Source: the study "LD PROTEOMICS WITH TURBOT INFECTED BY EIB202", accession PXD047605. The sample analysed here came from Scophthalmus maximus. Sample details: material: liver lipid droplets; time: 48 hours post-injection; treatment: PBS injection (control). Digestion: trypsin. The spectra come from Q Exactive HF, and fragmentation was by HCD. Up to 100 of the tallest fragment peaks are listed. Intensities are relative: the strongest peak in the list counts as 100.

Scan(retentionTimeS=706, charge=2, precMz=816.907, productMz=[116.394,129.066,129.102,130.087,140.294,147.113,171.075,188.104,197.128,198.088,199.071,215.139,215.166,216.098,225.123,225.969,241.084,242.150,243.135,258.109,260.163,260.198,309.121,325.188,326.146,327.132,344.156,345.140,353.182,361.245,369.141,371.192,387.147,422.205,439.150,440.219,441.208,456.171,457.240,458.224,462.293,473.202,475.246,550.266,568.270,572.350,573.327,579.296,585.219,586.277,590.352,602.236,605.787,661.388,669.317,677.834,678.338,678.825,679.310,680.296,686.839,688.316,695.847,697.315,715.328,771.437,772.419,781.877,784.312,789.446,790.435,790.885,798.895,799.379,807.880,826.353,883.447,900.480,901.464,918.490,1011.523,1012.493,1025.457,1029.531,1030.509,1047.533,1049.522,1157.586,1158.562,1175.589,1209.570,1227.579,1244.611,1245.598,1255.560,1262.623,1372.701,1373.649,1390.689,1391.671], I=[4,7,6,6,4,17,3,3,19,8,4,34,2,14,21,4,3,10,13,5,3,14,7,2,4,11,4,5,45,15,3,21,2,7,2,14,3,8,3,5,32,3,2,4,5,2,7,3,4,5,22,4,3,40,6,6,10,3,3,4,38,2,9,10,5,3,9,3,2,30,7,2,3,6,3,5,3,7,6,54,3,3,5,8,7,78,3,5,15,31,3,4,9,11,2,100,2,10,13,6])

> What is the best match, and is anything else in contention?
ELQSQEEQAQTTLK (confident, 99%)

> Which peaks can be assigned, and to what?
y1-18 = 129.10 | y1-17 = 130.09 | y1 = 147.11 | int QS-28 = 188.10 | int QS-18 = 198.09 | a2 = 215.14 | int QS = 216.10 | b2-18 = 225.12 | int LQ = 242.15 | b2 = 243.14 | int QE = 258.11 | y2 = 260.20 | int QSQ-18 = 326.15 | int SQE-18 = 327.13 | int QSQ = 344.16 | int SQE = 345.14 | b3-18 = 353.18 | y3 = 361.25 | b3 = 371.19 | b4-18 = 440.22 | int LQSQ = 457.24 | b4 = 458.22 | y4 = 462.29 | int QSQE = 473.20 | b5-18 = 568.27 | y5-17 = 573.33 | y10-18(2+) = 579.30 | b5 = 586.28 | y5 = 590.35 | y6 = 661.39 | y12-18(2+) = 686.84 | y12(2+) = 695.85 | b6-18 = 697.32 | b6 = 715.33 | y7-18 = 771.44 | y7-17 = 772.42 | y7 = 789.45 | b7-18 = 826.35 | y8-18 = 900.48 | y8-17 = 901.46 | y8 = 918.49 | b9-18 = 1025.46 | y9-18 = 1029.53 | y9-17 = 1030.51 | y9 = 1047.53 | y10-18 = 1157.59 | y10-17 = 1158.56 | y10 = 1175.59 | y11-18 = 1244.61 | y11-17 = 1245.60 | y11 = 1262.62 | y12-17 = 1373.65 | y12 = 1390.69

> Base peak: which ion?
m/z 1262.623 is due to y11, that is, the last 11 residues (SQEEQAQTTLK), charge 1+.